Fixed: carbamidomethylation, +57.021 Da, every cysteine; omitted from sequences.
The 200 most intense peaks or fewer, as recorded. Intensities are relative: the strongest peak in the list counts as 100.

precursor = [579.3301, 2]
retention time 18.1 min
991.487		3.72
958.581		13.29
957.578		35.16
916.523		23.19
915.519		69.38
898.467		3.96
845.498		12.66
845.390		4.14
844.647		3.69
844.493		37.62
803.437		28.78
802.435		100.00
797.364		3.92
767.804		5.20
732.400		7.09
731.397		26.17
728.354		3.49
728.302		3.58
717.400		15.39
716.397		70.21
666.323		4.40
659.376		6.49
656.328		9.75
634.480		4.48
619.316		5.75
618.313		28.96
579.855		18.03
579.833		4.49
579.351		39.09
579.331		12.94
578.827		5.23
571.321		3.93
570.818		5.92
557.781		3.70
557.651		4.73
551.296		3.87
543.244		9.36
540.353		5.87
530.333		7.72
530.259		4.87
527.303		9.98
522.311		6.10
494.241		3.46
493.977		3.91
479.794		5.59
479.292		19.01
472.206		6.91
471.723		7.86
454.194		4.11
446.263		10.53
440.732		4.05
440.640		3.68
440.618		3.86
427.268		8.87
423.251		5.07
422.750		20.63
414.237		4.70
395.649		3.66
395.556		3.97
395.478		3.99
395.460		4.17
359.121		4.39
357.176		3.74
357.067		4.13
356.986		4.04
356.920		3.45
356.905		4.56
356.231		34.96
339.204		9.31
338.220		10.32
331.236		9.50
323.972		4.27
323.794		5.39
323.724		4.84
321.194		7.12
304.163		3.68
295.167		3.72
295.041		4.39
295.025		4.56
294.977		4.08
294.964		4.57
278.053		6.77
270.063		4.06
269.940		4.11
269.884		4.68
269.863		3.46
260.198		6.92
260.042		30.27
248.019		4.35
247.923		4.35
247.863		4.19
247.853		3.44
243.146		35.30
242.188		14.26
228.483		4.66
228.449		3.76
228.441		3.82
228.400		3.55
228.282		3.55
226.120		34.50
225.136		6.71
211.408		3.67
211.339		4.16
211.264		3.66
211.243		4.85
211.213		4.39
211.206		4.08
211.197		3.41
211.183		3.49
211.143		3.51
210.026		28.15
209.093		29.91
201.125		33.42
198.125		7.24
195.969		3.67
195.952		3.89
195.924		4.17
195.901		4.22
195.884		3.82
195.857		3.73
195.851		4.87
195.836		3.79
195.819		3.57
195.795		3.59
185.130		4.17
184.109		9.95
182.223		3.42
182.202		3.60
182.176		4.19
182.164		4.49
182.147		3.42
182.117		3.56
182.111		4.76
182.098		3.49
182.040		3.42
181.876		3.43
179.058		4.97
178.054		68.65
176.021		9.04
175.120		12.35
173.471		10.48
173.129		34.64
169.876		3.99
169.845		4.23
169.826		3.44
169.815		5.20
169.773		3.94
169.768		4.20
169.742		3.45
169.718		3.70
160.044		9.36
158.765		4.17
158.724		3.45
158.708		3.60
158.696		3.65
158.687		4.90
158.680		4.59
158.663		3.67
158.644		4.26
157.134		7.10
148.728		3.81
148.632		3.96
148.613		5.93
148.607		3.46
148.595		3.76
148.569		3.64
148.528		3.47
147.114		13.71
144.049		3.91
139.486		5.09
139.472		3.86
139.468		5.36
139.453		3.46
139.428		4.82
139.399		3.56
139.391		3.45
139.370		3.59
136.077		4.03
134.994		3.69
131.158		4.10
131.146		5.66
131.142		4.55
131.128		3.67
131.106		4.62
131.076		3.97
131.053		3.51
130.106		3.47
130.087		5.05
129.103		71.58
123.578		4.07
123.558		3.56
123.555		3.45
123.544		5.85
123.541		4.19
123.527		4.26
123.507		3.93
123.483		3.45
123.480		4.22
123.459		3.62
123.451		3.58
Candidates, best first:
  NKIAIGDDALK - secure
Modified residues: none | Explained intensity: 34% | Cleavages seen: 9 of 10 | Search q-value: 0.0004 | Residues whose order the peaks leave open: G6-D7
Marked peaks:
- y1-H2O+, 129.103
- y1-NH3+, 130.087
- y1-H2O+ M+1, 130.106
- y1+, 147.114
- b2-H2O+, 225.136
- b2-NH3+, 226.120
- y2-H2O+, 242.188
- b2+, 243.146
- y2+, 260.198
- y3+, 331.236
- b3-H2O+, 338.220
- b3-NH3+, 339.204
- b3+, 356.231
- int. AIGD, 357.176
- int. GDDA, 359.121
- b4+, 427.268
- b9-H2O++, 440.732
- y4+, 446.263
- y10++, 522.311
- b5+, 540.353
- prec-NH3++, 570.818
- prec-NH3++ M+1, 571.321
- prec++, 579.331
- prec++ M+1, 579.833
- y6+, 618.313
- y6+ M+1, 619.316
- y7+, 731.397
- y7+ M+1, 732.400
- y8+, 802.435
- y8+ M+1, 803.437
- b9+, 898.467
- y9+, 915.519
- y9+ M+1, 916.523

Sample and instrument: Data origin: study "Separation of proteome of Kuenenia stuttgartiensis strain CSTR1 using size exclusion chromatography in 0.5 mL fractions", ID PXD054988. Sample: Candidatus Kuenenia stuttgartensis. The sample: run type: fraction series; strain: CSTR1; material: cell extract; extract: size exclusion fraction F18 (0.5 mL); fraction: F18. Peptides were produced with trypsin as the protease. Fragmentation: HCD; instrument: Orbitrap Fusion.